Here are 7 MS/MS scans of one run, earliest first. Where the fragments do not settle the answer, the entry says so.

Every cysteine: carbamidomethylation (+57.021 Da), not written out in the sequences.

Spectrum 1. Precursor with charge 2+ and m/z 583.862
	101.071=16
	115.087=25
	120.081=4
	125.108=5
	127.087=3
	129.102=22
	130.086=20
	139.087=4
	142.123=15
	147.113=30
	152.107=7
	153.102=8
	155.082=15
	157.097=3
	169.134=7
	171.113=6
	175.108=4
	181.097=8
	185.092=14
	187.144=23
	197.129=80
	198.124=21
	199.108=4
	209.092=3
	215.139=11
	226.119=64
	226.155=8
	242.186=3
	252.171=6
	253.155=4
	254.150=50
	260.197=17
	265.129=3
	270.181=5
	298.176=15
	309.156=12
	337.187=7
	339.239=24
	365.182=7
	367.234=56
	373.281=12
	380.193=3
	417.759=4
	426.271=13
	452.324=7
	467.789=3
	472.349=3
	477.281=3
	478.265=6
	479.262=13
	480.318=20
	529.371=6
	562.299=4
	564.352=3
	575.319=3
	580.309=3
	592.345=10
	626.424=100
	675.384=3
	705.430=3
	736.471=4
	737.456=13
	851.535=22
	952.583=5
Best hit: LTTPQPGVIIK
Confidence: very high
Peaks accounted for:
	101.071=16 <Q immonium>
	115.087=25 <unknown>
	120.081=4 <unknown>
	125.108=5 <unknown>
	127.087=3 <int(PG-CO)>
	129.102=22 <y1-H2O>
	130.086=20 <y1-NH3>
	139.087=4 <unknown>
	142.123=15 <unknown>
	147.113=30 <y1>
	152.107=7 <unknown>
	153.102=8 <unknown>
	155.082=15 <int(PG)>
	157.097=3 <int(GV)>
	169.134=7 <unknown>
	171.113=6 <int(TP-CO)>
	175.108=4 <unknown>
	181.097=8 <int(TP-H2O)>
	185.092=14 <unknown>
	187.144=23 <a2>
	197.129=80 <b2-H2O>
	198.124=21 <int(PQ-CO)>
	199.108=4 <int(TP)>
	209.092=3 <unknown>
	215.139=11 <b2>
	226.119=64 <int(PQ)>
	226.155=8 <unknown>
	242.186=3 <y2-H2O>
	252.171=6 <unknown>
	253.155=4 <unknown>
	254.150=50 <int(PGV)>
	260.197=17 <y2>
	265.129=3 <unknown>
	270.181=5 <int(GVI)>
	298.176=15 <b3-H2O>
	309.156=12 <unknown>
	337.187=7 <unknown>
	339.239=24 <unknown>
	365.182=7 <unknown>
	367.234=56 <int(PGVI)>
	373.281=12 <y3>
	380.193=3 <int(PQPG)>
	417.759=4 <y8-NH3++>
	426.271=13 <y8++>
	452.324=7 <unknown>
	467.789=3 <y9-H2O++>
	472.349=3 <y4>
	477.281=3 <unknown>
	478.265=6 <unknown>
	479.262=13 <int(PQPGV)>
	480.318=20 <int(PGVII)>
	529.371=6 <y5>
	562.299=4 <unknown>
	564.352=3 <unknown>
	575.319=3 <unknown>
	580.309=3 <unknown>
	592.345=10 <int(PQPGVI)>
	626.424=100 <y6>
	675.384=3 <unknown>
	705.430=3 <unknown>
	736.471=4 <unknown>
	737.456=13 <y7-NH3>
	851.535=22 <y8>
	952.583=5 <y9>

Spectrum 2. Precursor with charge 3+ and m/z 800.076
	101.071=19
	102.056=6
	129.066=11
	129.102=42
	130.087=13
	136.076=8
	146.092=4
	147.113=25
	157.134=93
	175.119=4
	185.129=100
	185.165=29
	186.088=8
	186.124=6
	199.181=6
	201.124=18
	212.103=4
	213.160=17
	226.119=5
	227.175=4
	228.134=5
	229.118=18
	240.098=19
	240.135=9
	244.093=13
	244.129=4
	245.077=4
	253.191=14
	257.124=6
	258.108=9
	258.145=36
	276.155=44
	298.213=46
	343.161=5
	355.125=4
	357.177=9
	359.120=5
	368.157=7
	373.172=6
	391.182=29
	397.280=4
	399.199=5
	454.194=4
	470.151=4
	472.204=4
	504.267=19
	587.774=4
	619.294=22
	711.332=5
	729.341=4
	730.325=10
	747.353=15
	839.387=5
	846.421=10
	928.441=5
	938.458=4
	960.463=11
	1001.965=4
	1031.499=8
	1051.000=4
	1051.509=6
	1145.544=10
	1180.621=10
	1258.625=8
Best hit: ALIVEQQDDKLNANVQDIDEK
Confidence: very high
Peaks accounted for:
	101.071=19 <Q immonium>
	102.056=6 <E immonium>
	129.066=11 <unknown>
	129.102=42 <y1-H2O>
	130.087=13 <y1-NH3>
	136.076=8 <unknown>
	146.092=4 <unknown>
	147.113=25 <y1>
	157.134=93 <a2>
	175.119=4 <unknown>
	185.129=100 <b2>
	185.165=29 <int(IV-CO)>
	186.088=8 <int(NA)>
	186.124=6 <unknown>
	199.181=6 <int(LI-CO)>
	201.124=18 <int(VE-CO)>
	212.103=4 <unknown>
	213.160=17 <int(IV)>
	226.119=5 <unknown>
	227.175=4 <int(LI)>
	228.134=5 <int(LN)>
	229.118=18 <int(VE)>
	240.098=19 <int(EQ-H2O)>
	240.135=9 <unknown>
	244.093=13 <int(QD)>
	244.129=4 <int(DK)>
	245.077=4 <int(DE)>
	253.191=14 <unknown>
	257.124=6 <int(QQ)>
	258.108=9 <int(EQ)>
	258.145=36 <y2-H2O>
	276.155=44 <y2>
	298.213=46 <b3>
	343.161=5 <int(VQD)>
	355.125=4 <unknown>
	357.177=9 <int(VEQ)>
	359.120=5 <int(QDD)>
	368.157=7 <unknown>
	373.172=6 <y3-H2O>
	391.182=29 <y3>
	397.280=4 <b4>
	399.199=5 <int(NANV)>
	454.194=4 <unknown>
	470.151=4 <unknown>
	472.204=4 <int(QDID)>
	504.267=19 <y4>
	587.774=4 <unknown>
	619.294=22 <y5>
	711.332=5 <unknown>
	729.341=4 <y6-H2O>
	730.325=10 <y6-NH3>
	747.353=15 <y6>
	839.387=5 <unknown>
	846.421=10 <y7>
	928.441=5 <y16-NH3++>
	938.458=4 <unknown>
	960.463=11 <y8>
	1001.965=4 <unknown>
	1031.499=8 <y9>
	1051.000=4 <y18++>
	1051.509=6 <y18++ isotope>
	1145.544=10 <y10>
	1180.621=10 <unknown>
	1258.625=8 <y11>

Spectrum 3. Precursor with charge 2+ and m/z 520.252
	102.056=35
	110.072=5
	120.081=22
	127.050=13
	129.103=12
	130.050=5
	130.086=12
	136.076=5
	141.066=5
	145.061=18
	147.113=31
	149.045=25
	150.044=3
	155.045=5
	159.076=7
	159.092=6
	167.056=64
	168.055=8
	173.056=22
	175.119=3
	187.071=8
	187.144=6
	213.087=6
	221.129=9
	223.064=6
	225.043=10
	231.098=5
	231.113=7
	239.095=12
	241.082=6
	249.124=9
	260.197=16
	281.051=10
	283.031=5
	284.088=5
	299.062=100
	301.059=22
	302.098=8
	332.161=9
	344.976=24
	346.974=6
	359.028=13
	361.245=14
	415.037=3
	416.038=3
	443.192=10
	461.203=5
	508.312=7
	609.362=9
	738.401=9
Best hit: DGEETFTLK
Confidence: very high
Peaks accounted for:
	102.056=35 <E immonium>
	110.072=5 <unknown>
	120.081=22 <F immonium>
	127.050=13 <unknown>
	129.103=12 <y1-H2O>
	130.050=5 <unknown>
	130.086=12 <y1-NH3>
	136.076=5 <unknown>
	141.066=5 <unknown>
	145.061=18 <a2>
	147.113=31 <y1>
	149.045=25 <unknown>
	150.044=3 <unknown>
	155.045=5 <b2-H2O>
	159.076=7 <unknown>
	159.092=6 <unknown>
	167.056=64 <unknown>
	168.055=8 <unknown>
	173.056=22 <b2>
	175.119=3 <unknown>
	187.071=8 <unknown>
	187.144=6 <unknown>
	213.087=6 <unknown>
	221.129=9 <unknown>
	223.064=6 <unknown>
	225.043=10 <unknown>
	231.098=5 <unknown>
	231.113=7 <unknown>
	239.095=12 <unknown>
	241.082=6 <unknown>
	249.124=9 <unknown>
	260.197=16 <y2>
	281.051=10 <unknown>
	283.031=5 <unknown>
	284.088=5 <b3-H2O>
	299.062=100 <unknown>
	301.059=22 <unknown>
	302.098=8 <b3>
	332.161=9 <unknown>
	344.976=24 <unknown>
	346.974=6 <unknown>
	359.028=13 <unknown>
	361.245=14 <y3>
	415.037=3 <unknown>
	416.038=3 <unknown>
	443.192=10 <unknown>
	461.203=5 <unknown>
	508.312=7 <y4>
	609.362=9 <y5>
	738.401=9 <y6>

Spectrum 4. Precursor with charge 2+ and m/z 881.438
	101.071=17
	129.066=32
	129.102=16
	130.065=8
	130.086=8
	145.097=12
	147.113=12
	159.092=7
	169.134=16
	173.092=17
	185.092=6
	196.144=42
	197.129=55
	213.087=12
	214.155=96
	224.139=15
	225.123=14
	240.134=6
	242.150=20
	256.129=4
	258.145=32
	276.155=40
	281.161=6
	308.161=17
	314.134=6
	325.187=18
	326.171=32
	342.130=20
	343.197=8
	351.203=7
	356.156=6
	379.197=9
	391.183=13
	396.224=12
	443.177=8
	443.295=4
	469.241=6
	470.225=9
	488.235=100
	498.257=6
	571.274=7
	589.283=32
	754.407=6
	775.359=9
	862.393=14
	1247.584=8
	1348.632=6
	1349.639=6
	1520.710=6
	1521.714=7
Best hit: QITATGGGTLSWTPDEK
Confidence: very high
Peaks accounted for:
	101.071=17 <a1>
	129.066=32 <unknown>
	129.102=16 <y1-H2O>
	130.065=8 <unknown>
	130.086=8 <y1-NH3>
	145.097=12 <int(TA-CO)>
	147.113=12 <y1>
	159.092=7 <W immonium>
	169.134=16 <unknown>
	173.092=17 <int(TA)>
	185.092=6 <int(PD-CO)>
	196.144=42 <unknown>
	197.129=55 <unknown>
	213.087=12 <int(PD)>
	214.155=96 <a2>
	224.139=15 <b2-H2O>
	225.123=14 <b2-NH3>
	240.134=6 <unknown>
	242.150=20 <b2>
	256.129=4 <unknown>
	258.145=32 <y2-H2O>
	276.155=40 <y2>
	281.161=6 <unknown>
	308.161=17 <unknown>
	314.134=6 <int(TPD)>
	325.187=18 <b3-H2O>
	326.171=32 <b3-NH3>
	342.130=20 <int(PDE)>
	343.197=8 <b3>
	351.203=7 <unknown>
	356.156=6 <unknown>
	379.197=9 <unknown>
	391.183=13 <y3>
	396.224=12 <b4-H2O>
	443.177=8 <int(TPDE)>
	443.295=4 <unknown>
	469.241=6 <unknown>
	470.225=9 <y4-H2O>
	488.235=100 <y4>
	498.257=6 <b5-NH3>
	571.274=7 <y5-H2O>
	589.283=32 <y5>
	754.407=6 <unknown>
	775.359=9 <y6>
	862.393=14 <y7>
	1247.584=8 <y12>
	1348.632=6 <y13>
	1349.639=6 <y13 isotope>
	1520.710=6 <y15>
	1521.714=7 <y15 isotope>

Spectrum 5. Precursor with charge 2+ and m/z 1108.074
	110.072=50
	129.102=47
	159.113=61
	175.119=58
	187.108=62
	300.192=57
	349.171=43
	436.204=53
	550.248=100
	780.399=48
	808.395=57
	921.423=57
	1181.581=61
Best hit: SVLAADNHLIFIGSNINSSDK
Confidence: high
Peaks accounted for:
	110.072=50 <H immonium>
	129.102=47 <y1-H2O>
	159.113=61 <a2>
	175.119=58 <unknown>
	187.108=62 <b2>
	300.192=57 <b3>
	349.171=43 <y3>
	436.204=53 <y4>
	550.248=100 <y5>
	780.399=48 <a8>
	808.395=57 <b8>
	921.423=57 <y9>
	1181.581=61 <y11>

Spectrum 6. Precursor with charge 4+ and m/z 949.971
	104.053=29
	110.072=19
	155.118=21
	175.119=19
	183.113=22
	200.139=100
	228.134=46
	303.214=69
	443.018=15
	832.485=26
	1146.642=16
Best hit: NLMQSEIYHFAQNNPLADFSSDKNSILTLSDKR
Confidence: low
Peaks accounted for:
	104.053=29 <M immonium>
	110.072=19 <H immonium>
	155.118=21 <unknown>
	175.119=19 <y1>
	183.113=22 <unknown>
	200.139=100 <a2>
	228.134=46 <b2>
	303.214=69 <y2>
	443.018=15 <unknown>
	832.485=26 <y7>
	1146.642=16 <y10>

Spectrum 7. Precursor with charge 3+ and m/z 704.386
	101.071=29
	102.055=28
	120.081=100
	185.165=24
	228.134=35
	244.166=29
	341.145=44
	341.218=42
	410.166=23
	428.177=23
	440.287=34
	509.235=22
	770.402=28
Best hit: IVQVIGAVVDAEFPQDSVPK
Confidence: low
Peaks accounted for:
	101.071=29 <Q immonium>
	102.055=28 <E immonium>
	120.081=100 <F immonium>
	185.165=24 <a2>
	228.134=35 <int(VQ)>
	244.166=29 <y2>
	341.145=44 <int(PQD)>
	341.218=42 <b3>
	410.166=23 <unknown>
	428.177=23 <int(PQDS)>
	440.287=34 <b4>
	509.235=22 <unknown>
	770.402=28 <y7>

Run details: The digest was prepared with trypsin. Instrument used: Q Exactive.